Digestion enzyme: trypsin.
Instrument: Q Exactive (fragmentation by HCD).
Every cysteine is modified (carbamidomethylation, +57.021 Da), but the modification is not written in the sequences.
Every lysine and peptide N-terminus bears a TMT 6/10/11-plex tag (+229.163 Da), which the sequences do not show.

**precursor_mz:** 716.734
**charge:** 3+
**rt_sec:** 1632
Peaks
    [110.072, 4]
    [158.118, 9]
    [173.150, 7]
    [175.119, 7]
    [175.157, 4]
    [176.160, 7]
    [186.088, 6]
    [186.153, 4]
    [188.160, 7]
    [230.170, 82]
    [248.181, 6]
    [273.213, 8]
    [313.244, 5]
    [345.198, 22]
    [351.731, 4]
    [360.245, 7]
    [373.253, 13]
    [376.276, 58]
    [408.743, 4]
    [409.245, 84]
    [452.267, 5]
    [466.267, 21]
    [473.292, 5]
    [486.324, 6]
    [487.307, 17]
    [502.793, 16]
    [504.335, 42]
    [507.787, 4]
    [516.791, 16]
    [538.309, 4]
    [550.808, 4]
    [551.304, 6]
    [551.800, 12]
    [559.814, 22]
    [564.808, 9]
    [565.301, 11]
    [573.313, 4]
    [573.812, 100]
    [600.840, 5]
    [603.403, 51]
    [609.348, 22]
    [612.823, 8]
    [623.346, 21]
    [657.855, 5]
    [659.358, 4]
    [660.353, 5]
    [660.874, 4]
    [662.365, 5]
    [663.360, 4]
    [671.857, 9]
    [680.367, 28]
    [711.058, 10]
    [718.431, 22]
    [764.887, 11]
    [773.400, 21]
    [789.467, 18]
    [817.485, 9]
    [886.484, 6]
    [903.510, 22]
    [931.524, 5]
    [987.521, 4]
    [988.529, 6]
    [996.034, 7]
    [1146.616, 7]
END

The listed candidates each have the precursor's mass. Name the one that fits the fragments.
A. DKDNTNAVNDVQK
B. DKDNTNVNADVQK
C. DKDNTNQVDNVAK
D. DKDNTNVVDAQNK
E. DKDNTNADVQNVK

B, i.e. DKDNTNVNADVQK.

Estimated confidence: almost certain
Fragment matches: NA internal 186.088, intact tag 230.170, b1 345.198, b2 2+ 351.731, y1 376.276, b3 2+ 409.245, b4 2+ 466.267, KD internal 473.292, y2-H2O 486.324, y2-NH3 487.307, y2 504.335, b5-H2O 2+ 507.787, b5 2+ 516.791, b6-H2O 2+ 564.808, b6-NH3 2+ 565.301, b6 2+ 573.812, y3 603.403, b7 2+ 623.346, b8-NH3 2+ 671.857, b8 2+ 680.367, precursor-NH3 3+ 711.058, y4 718.431, b10-NH3 2+ 764.887, b10 2+ 773.400, y5 789.467, b3 817.485, y6-NH3 886.484, y6 903.510, b4 931.524, b6 1146.616